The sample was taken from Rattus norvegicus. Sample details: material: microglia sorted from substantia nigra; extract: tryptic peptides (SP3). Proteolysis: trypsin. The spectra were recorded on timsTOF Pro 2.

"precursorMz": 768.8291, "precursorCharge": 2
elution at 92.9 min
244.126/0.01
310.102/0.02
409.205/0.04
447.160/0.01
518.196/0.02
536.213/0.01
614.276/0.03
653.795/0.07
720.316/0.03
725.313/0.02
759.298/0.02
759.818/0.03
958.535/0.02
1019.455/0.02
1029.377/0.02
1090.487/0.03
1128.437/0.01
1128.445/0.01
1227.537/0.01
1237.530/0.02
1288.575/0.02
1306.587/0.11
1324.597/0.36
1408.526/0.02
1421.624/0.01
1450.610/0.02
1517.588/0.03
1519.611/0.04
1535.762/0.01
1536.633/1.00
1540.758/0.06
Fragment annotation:
- y3, 409.205
- y8, 1019.455
- y9, 1090.487
- y10, 1227.537
- y10²⁺, 614.276
- y11, 1324.597
- y12²⁺, 720.316
- b3, 310.102
- b4, 447.160
- b5, 518.196
- b9, 1029.377
- b10, 1128.445
- y2-H2O, 244.126
- y11-H2O, 1306.587
- y11-H2O²⁺, 653.795
- y12-H2O, 1421.624
- parent-H2O²⁺, 759.818
- parent, 1536.633
Candidate peptides:
* D[Dehydrated]DPHAC[Carbamidomethyl]YSTVFDK (moderate, 65%)
* DD[Dehydrated]PHAC[Carbamidomethyl]YSTVFDK (very low, 5%)